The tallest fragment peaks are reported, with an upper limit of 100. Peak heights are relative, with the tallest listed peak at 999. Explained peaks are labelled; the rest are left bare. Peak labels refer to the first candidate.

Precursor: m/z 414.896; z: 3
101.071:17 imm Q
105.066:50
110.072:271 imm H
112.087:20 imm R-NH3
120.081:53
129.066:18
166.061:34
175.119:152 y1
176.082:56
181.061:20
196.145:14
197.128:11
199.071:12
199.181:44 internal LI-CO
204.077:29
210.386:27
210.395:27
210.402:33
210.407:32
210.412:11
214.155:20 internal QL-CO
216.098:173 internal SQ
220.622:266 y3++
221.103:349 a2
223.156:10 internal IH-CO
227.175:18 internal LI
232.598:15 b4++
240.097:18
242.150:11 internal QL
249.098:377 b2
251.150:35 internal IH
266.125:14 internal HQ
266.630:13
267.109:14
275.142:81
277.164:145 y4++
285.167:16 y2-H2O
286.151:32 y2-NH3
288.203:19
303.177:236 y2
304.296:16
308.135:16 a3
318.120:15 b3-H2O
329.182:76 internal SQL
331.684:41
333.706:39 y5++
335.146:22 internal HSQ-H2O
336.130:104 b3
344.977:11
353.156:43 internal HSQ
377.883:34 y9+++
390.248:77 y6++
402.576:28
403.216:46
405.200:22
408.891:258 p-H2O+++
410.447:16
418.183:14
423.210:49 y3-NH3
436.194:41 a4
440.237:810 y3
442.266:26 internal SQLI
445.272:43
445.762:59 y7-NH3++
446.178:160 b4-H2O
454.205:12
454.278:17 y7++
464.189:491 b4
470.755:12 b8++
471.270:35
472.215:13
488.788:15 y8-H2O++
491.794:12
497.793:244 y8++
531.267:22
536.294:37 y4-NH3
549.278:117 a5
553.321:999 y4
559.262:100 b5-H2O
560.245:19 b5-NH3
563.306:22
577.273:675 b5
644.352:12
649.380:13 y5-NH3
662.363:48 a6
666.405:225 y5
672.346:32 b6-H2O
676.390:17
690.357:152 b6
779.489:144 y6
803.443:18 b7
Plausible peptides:
1. (pyro)-QHSQLIIHQR: likely
2. (pyro)-QHSQLILHQR: long shot
Mass alone cannot separate the I and L versions.
Precursor neutral mass: 1241.666 Da

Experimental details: The sample derives from Homo sapiens. The sample: strain: U2OS; material: cells; method: Q Exactive HF; fraction: F5. Enzyme: trypsin. How were the ions fragmented? By HCD.